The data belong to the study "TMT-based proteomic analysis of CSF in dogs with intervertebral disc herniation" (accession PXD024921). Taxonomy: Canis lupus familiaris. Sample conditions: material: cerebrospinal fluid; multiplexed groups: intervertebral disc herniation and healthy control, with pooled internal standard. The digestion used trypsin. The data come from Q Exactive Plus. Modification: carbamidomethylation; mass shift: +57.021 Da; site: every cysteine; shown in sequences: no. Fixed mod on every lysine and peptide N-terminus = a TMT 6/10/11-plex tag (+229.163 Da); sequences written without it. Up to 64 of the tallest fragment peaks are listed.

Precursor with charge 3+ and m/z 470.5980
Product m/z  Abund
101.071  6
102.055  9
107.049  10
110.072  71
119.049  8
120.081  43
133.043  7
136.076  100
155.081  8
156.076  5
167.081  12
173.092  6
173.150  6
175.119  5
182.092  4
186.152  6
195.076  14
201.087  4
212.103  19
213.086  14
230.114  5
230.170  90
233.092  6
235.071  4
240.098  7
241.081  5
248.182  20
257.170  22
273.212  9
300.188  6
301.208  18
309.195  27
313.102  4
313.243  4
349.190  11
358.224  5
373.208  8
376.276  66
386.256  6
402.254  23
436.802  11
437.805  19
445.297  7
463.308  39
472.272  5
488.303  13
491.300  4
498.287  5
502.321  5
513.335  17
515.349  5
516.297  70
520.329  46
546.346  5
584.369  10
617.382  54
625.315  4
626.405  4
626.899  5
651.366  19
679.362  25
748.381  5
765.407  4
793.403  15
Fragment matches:
immonium Y 136.076
tag ion 230.170
b3 516.297
y1 376.276
y4 617.382
y3 520.329
y2 463.308
y4 2+ 309.195
b4 679.362
b2 402.254
a4 651.366
int(NP) 212.103
b1 301.208
b5 793.403
a3 488.303
a1 273.212
int(PG) 155.081
y2-H2O 445.297
y4-H2O 2+ 300.188
b3-H2O 498.287
y3-H2O 502.321
a5 765.407
Candidate peptides:
1. ATNYNPGSK - confident, 99%
Mods: only the fixed ones; Formula: C56[13C]8H102N14[15N]2O19; Precursor mass error: +0.4 ppm; Backbone bonds with an ion: 8 of 8; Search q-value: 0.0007; Neutral mass: 1408.772 Da